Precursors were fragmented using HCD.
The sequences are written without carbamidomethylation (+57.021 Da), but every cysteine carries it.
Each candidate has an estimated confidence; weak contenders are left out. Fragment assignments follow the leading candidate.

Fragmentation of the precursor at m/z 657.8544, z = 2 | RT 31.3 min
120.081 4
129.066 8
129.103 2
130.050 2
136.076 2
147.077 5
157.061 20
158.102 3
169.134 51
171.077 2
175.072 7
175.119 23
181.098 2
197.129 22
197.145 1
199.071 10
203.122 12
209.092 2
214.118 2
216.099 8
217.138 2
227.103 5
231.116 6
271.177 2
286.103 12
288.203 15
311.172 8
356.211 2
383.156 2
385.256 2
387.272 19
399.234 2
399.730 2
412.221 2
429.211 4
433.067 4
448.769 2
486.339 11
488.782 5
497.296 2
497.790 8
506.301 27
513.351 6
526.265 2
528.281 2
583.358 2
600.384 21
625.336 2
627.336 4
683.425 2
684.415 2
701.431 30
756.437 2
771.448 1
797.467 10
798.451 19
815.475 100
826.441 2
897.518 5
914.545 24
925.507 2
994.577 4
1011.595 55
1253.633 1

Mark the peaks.
175.119 (y1); 288.203 (y2); 387.272 (y3); 486.339 (y4); 600.384 (y5); 701.431 (y6); 815.475 (y7); 914.545 (y8); 1011.595 (y9); 506.301 (y9^2); 175.072 (b2); 271.177 (y2-NH3); 583.358 (y5-NH3); 683.425 (y6-H2O); 797.467 (y7-H2O); 798.451 (y7-NH3); 399.234 (y7-H2O^2); 399.730 (y7-NH3^2); 897.518 (y8-NH3); 448.769 (y8-H2O^2); 994.577 (y9-NH3); 497.296 (y9-H2O^2); 497.790 (y9-NH3^2); 157.061 (b2-H2O); 286.103 (b3-H2O); 383.156 (b4-H2O); 147.077 (a2); 169.134 (int(PV-CO)); 197.129 (int(PV)); 209.092 (int(EP-H2O)); 214.118 (int(VN)); 216.099 (int(NT)); 227.103 (int(EP)); 311.172 (int(PVN)); 412.221 (int(PVNT)); 429.211 (int(VNTN)); 526.265 (int(PVNTN)); 625.336 (int(PVNTNV))

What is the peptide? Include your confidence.
1. SSEPVNTNVVLR | confident